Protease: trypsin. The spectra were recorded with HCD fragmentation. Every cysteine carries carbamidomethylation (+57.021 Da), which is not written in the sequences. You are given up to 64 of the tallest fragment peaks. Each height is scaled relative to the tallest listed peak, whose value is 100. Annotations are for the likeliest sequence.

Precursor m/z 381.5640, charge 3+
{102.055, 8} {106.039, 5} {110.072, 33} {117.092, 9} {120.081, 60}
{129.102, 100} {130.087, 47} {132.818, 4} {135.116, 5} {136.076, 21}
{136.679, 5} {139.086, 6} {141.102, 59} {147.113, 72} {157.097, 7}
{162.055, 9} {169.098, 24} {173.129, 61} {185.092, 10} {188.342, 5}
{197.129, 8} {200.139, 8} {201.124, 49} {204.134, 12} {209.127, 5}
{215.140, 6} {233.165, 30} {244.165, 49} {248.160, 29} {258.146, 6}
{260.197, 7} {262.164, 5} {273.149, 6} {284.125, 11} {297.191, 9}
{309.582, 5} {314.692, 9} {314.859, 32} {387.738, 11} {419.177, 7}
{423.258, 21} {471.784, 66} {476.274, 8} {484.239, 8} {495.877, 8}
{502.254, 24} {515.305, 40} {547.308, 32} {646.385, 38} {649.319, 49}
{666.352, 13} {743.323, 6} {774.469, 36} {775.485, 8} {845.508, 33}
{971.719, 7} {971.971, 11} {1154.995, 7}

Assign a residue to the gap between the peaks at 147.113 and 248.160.
A difference of 101.047 is observed; it matches threonine (T), residue mass 101.048.

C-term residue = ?
Lysine, written K.

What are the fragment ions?
y1 at 147.11, y2 at 248.16, y4 at 476.27, y5 at 547.31, y6 at 646.39, y7 at 774.47, y7++ at 387.74, y8 at 845.51, y8++ at 423.26, y9++ at 471.78, y9+++ at 314.86, y10++ at 515.31, b2 at 201.12, y1-H2O at 129.10, y1-NH3 at 130.09, a2 at 173.13, internal-PA-CO at 141.10, internal-SP-CO at 157.10, internal-PA at 169.10, internal-SP at 185.09, internal-AK at 200.14, internal-PAK at 297.19, imm(E) at 102.06

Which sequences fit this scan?
ISPAKVAEVTK [0.99]